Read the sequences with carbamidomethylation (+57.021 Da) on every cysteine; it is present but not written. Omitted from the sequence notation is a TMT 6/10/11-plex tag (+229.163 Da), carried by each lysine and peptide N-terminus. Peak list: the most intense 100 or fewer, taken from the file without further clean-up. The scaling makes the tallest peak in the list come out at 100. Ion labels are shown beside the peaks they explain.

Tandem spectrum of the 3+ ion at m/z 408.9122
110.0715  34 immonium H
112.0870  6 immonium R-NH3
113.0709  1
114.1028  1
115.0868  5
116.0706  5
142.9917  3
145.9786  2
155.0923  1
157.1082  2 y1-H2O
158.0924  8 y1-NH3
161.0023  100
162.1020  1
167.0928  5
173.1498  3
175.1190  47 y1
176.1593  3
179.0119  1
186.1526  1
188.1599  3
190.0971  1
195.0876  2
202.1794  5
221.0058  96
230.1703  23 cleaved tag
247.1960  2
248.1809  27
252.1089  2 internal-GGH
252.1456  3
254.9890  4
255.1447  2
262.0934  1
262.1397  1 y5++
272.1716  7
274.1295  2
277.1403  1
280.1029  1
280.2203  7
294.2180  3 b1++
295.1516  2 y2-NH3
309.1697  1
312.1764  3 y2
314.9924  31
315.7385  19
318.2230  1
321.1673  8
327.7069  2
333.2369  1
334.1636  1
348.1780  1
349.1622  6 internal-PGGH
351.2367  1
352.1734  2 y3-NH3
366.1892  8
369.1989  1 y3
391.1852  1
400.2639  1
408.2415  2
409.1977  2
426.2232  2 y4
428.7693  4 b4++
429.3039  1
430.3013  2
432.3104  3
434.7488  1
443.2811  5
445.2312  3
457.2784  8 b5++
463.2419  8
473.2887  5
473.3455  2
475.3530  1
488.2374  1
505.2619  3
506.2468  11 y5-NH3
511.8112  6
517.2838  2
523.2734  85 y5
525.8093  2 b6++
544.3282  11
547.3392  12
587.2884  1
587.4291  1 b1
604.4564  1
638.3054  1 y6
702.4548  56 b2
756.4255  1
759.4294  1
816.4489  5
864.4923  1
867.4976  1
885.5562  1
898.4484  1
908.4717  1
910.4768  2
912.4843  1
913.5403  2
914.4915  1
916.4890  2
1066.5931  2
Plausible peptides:
1. KDPGGHR (confidence 0.99)
Mods: only the fixed ones | Formula: C47[13C]8H91N15[15N]2O14 | Theoretical neutral mass: 1223.7140 Da | Bonds covered: 6 of 6 | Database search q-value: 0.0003 | From protein: eIF-2-alpha kinase GCN2 (EIF2AK4, Q9P2K8) | Precursor neutral mass: 1223.715 Da

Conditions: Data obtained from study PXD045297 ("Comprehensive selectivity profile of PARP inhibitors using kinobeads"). The origin of the sample is Homo sapiens. Sample details: material: lysate mix of HEK293, K-562, HepG2 cells and placenta; method: kinobeads pull-down, TMT labelled. Proteins were digested with trypsin.